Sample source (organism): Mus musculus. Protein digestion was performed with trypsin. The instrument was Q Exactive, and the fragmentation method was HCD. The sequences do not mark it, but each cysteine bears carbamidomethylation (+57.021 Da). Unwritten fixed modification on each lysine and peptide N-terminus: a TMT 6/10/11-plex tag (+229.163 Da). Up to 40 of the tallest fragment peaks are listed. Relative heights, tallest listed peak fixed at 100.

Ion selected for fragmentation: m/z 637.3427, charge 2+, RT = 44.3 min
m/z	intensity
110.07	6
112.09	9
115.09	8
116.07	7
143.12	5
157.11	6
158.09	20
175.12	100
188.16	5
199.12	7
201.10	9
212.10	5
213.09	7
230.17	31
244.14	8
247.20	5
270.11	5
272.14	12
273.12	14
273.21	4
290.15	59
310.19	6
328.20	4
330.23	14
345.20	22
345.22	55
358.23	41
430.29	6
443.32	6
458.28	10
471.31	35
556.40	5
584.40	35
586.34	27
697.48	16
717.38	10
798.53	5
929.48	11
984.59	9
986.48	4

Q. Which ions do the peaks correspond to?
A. 175.12 [y1 +R]; 345.22 [y3 +GI]; 345.20 [b1 +D]; 458.28 [b2 +I]; 586.34 [b3 +Q]; 717.38 [b4 +M]; 986.48 [b7 +PDG]; 157.11 [y1-18]; 158.09 [y1-17]; 328.20 [y3-17]; 430.29 [a2]; 213.09 [int. PD]; 270.11 [int. PDG]; 112.09 [imm R-17]; 230.17 [whole tag]

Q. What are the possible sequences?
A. DIQMPDGIR
Match confidence: secure, 99%
Apparently also in the isolation window: QLLLTADDR [z=2] - 290.15 [y2]; 471.31 [b2]; 584.40 [b3]; 697.48 [b4]; 798.53 [b5]; 984.59 [b7]